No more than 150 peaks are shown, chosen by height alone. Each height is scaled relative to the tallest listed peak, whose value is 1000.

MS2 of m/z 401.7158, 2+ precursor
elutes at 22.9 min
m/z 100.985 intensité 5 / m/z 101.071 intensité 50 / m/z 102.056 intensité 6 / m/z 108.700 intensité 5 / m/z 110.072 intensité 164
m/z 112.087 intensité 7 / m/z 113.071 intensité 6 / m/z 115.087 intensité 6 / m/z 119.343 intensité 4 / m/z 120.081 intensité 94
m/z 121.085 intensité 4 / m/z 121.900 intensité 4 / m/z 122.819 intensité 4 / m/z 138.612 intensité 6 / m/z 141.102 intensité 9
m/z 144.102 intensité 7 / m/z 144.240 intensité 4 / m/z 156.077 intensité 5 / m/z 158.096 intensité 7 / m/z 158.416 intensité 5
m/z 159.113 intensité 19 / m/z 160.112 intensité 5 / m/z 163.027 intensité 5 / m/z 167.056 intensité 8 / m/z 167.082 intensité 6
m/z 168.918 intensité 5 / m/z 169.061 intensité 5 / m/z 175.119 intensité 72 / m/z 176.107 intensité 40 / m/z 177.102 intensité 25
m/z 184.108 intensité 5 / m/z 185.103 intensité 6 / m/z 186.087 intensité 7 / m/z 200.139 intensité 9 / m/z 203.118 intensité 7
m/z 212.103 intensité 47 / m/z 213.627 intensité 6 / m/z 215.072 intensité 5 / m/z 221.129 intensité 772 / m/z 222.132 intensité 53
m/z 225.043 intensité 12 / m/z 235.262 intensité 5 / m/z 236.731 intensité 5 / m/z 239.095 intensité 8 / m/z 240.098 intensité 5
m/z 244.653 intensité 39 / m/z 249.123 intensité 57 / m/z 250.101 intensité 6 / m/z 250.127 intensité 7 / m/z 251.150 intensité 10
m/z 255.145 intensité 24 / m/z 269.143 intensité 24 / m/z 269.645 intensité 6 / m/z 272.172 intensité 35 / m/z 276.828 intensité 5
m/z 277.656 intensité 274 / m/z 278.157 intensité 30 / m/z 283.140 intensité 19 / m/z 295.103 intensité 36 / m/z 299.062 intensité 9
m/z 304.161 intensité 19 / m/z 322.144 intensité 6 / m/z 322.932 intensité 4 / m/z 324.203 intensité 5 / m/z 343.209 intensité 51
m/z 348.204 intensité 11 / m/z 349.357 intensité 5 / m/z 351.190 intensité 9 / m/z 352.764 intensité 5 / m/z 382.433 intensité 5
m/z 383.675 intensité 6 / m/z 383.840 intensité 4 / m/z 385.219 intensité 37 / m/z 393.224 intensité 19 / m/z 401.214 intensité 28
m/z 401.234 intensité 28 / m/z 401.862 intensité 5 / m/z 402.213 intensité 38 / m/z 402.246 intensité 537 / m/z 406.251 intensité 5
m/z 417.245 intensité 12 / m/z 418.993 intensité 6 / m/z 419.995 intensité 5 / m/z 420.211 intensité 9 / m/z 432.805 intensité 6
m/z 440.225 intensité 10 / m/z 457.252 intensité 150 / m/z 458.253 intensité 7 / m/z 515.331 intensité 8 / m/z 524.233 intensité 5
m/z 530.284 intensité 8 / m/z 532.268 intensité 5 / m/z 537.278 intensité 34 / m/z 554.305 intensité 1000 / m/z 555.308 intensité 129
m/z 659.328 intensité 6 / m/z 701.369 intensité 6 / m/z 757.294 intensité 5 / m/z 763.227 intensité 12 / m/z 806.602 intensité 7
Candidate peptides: {"TFPNAPR": "99%"}
Formula: C36H55N11O10
Theoretical neutral mass: 801.4133 Da
Explained intensity: 67%
Bond coverage: 6 of 6
From protein: Zinc finger protein 668 (ZNF668, Q96K58)
Explained peaks:
- 112.09: imm R-NH3
- 120.08: imm F
- 121.09: imm F 13C
- 175.12: y1
- 184.11: internal PN-CO
- 186.09: internal NA
- 212.10: internal PN
- 221.13: a2
- 222.13: a2 13C
- 249.12: b2
- 250.13: b2 13C
- 255.15: y2-NH3
- 269.14: y5-NH3(2+)
- 269.65: y5-NH3(2+) 13C
- 272.17: y2
- 277.66: y5(2+)
- 278.16: y5(2+) 13C
- 283.14: internal PNA
- 343.21: y3
- 351.19: y6(2+)
- 440.23: y4-NH3
- 457.25: y4
- 458.25: y4 13C
- 537.28: y5-NH3
- 554.31: y5
- 555.31: y5 13C
- 701.37: y6

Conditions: Sampled organism(s): Homo sapiens. Sample details: strain: U2OS; material: cells; extract: SUMO-modified peptides enriched; method: Q Exactive HF, fractionated; fraction: fraction 4. The proteins underwent trypsin digestion. Fragmented using HCD.